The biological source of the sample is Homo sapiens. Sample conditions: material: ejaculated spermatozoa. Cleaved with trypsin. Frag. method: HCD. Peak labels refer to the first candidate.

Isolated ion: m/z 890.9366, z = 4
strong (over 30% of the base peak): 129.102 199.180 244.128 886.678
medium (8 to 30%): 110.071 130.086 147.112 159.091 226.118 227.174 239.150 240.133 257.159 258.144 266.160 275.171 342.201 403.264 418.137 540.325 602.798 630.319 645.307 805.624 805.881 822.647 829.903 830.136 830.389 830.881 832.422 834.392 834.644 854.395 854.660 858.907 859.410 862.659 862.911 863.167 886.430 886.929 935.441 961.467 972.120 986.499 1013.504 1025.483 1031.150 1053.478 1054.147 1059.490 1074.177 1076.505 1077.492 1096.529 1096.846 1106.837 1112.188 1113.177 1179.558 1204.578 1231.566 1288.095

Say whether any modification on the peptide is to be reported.
Affirmative: carbamidomethylation on C5.

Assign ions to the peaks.
147.11 y1, 275.17 y2, 403.26 y3, 540.33 y4, 832.42 y6, 961.47 y7, 1076.51 y8, 1204.58 y9, 602.80 y9²⁺, 645.31 y15³⁺, 1231.57 y19²⁺, 1031.15 y24³⁺, 1112.19 y26³⁺, 834.39 y26⁴⁺, 862.66 y27⁴⁺, 227.17 b2, 342.20 b3, 630.32 b5, 986.50 b8, 1013.50 b16²⁺, 1053.48 b25³⁺, 129.10 y1-H2O, 130.09 y1-NH3, 257.16 y2-H2O, 258.14 y2-NH3, 1059.49 y8-NH3, 199.18 a2, 886.43 parent-H2O⁴⁺, 886.68 parent-NH3⁴⁺, 244.13 int(DK), 266.16 int(HK), 418.14 int(C[Carbamidomethyl]QE), 110.07 immonium H, 159.09 immonium W, 834.64 y26⁴⁺ 13C, 862.91 y27⁴⁺ 13C, 863.17 y27⁴⁺ 13C2, 886.93 parent-NH3⁴⁺ 13C

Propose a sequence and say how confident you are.
1. ILDKC[Carbamidomethyl]QEVINWLDRNQMAEKDEYEHKQK (99%)